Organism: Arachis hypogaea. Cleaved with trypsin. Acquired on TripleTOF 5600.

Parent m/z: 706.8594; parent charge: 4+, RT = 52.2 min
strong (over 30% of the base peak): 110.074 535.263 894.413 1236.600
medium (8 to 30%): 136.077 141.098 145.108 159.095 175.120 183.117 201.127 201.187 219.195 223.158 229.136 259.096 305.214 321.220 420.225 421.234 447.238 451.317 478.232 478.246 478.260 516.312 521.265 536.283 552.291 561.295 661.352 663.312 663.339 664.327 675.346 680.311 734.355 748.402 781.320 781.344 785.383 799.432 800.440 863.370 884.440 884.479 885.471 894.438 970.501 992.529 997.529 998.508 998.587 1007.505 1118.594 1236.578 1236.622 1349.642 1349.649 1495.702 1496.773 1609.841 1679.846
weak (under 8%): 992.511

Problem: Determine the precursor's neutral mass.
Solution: 2823.408 Da, i.e. (m/z − 1.00728) × 4.

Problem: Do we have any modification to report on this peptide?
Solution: Yes, it bears an iTRAQ 8-plex tag on the N-terminus.

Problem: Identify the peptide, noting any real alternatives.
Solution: [+304.2054]-RESTDVEDLFIAHIIGMDTMAR
Chance of being right: 99%
Close rivals: none

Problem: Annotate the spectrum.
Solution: y1 = 175.120, tag ion = 305.214, b5(2+) = 447.238, y4 = 478.246, b7-H2O(2+) = 552.291, b7(2+) = 561.295, b9(2+) = 675.346, y7 = 781.344, y8 = 894.413, b6 = 992.529, y9 = 1007.505, b8 = 1236.600, b10 = 1496.773, b11 = 1609.841

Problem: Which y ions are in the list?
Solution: y1, y4, y7, y8 and y9.

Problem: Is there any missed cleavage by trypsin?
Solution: The peptide has 1, after R1.